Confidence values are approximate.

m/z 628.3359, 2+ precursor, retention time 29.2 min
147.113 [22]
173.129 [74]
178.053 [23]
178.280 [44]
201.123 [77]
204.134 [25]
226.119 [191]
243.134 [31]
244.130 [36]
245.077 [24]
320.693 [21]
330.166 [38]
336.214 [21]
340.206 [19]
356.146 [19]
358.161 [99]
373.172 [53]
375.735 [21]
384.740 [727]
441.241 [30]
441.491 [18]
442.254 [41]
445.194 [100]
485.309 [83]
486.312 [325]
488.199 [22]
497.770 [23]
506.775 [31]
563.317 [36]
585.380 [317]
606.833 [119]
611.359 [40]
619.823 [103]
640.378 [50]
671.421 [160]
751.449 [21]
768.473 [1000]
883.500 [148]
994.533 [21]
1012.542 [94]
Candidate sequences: {"[Carbamyl]-SLEDPPTRIGK": "90%"}
Formula: C53H90N16O19 | Precursor error: +0.3 ppm | Explained intensity: 68% | Source protein: Leucine zipper protein 1 (LUZP1, Q86V48) | Species: Homo sapiens
Peak identities: y1 (147.113), y2 (204.134), b2-H2O (226.119), int. LE (243.134), b2 (244.130), int. ED (245.077), y6++ (336.214), int. LED (358.161), b3 (373.172), y7-H2O++ (375.735), y7++ (384.740), y8++ (442.254), b4 (488.199), y9-H2O++ (497.770), y9++ (506.775), y10++ (563.317), prec-NH3++ (619.823), y6 (671.421), y7-NH3 (751.449), y7 (768.473), y8 (883.500), y9-H2O (994.533), y9 (1012.542)

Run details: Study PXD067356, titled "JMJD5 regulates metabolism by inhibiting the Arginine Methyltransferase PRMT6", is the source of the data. Species listed for the study: Homo sapiens and Mus musculus. Experimental condition: genotype: JMJD5 wild type. Digested with trypsin. The spectra come from Orbitrap Fusion Lumos, and fragmentation was by HCD.